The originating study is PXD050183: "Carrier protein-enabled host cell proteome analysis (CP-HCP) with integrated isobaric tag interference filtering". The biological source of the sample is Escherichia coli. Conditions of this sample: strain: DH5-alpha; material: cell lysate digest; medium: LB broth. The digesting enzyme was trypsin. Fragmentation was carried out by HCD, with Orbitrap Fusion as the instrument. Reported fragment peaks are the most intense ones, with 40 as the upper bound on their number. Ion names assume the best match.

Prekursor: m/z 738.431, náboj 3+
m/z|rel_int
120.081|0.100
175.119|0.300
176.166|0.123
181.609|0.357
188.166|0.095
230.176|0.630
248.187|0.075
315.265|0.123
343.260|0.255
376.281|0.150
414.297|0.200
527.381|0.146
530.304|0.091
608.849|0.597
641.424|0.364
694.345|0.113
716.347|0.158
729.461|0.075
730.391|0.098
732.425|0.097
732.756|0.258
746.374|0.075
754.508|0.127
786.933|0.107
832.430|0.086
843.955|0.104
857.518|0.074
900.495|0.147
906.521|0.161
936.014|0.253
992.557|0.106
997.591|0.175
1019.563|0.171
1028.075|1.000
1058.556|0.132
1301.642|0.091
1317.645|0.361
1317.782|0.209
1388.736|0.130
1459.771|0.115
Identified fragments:
y1	175.119
y4	530.304
y8++	608.849
y10	1388.736
y11	1459.771
y11++	730.391
y12++	786.933
y13++	843.955
y14++	900.495
y15++	936.014
b1	343.260
b2	414.297
b3	527.381
b4	641.424
b5	754.508
b8	997.591
b13++	906.521
a1	315.265
prec-H2O+++	732.425
prec-NH3+++	732.756
First choice: [+229.1629]-IALNIAGDAEK[+229.1629]EQINR (prob. 0.99)
Mods: a TMT 6/10/11-plex tag on the N-terminus and a TMT 6/10/11-plex tag on K11
Elemental formula: C90[13C]8H167N25[15N]2O30
Protein: Selenocysteine-specific elongation factor (selB, P14081)
Taxon: Escherichia coli